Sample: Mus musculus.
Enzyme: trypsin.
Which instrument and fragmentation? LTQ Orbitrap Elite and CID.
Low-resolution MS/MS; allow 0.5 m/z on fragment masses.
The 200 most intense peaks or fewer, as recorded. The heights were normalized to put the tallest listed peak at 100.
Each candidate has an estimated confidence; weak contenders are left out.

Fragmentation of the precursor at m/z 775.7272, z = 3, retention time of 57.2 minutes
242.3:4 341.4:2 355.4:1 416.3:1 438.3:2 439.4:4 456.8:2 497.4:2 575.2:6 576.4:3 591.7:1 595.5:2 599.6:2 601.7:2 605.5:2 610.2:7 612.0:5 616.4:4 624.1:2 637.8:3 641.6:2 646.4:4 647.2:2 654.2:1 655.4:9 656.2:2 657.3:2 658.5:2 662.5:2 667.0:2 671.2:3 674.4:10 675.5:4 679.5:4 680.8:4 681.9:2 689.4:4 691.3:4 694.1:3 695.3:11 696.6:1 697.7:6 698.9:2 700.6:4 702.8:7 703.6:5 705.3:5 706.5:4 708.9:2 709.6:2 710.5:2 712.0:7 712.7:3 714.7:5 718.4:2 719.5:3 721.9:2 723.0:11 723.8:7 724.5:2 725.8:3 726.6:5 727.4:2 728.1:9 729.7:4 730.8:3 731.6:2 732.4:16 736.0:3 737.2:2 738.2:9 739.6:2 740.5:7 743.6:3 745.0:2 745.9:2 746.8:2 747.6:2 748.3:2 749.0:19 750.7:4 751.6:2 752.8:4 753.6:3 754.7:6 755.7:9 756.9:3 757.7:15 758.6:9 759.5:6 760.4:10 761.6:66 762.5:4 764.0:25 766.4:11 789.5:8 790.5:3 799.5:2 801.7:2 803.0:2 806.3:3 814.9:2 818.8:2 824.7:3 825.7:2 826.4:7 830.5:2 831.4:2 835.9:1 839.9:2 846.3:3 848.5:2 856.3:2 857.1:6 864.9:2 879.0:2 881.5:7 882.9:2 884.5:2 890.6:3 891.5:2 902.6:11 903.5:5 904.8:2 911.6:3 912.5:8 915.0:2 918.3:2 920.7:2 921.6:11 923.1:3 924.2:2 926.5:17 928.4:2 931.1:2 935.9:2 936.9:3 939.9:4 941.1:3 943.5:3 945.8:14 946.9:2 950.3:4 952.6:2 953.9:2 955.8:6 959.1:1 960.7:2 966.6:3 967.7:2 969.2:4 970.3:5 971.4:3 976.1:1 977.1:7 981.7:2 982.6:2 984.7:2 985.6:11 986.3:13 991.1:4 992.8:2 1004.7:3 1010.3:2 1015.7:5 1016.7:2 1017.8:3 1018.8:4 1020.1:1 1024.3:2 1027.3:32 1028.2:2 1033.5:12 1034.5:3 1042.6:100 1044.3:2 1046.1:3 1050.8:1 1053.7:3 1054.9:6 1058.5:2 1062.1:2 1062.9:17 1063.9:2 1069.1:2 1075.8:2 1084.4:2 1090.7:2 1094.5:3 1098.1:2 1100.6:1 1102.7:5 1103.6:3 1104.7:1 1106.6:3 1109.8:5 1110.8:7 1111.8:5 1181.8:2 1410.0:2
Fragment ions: [(1042.6, "y17(2+)"), (749.0, "y12(2+)"), (945.8, "b16-H2O(2+)"), (986.3, "y16(2+)"), (1033.5, "y17-H2O(2+)"), (695.3, "y17(3+)"), (921.6, "y15(2+)"), (655.4, "b11(2+)"), (738.2, "y18(3+)"), (1094.5, "b9"), (966.6, "b8")]
Candidates, best first:
* LQLEETDHQKSILDEELQ[+0.9840]R (tentative, 45%)
* LQLEETDHQ[+0.9840]KSILDEELQR (doubtful, 25%)
* another sequence or form (doubtful, 30%)
The peaks do not settle the modification site.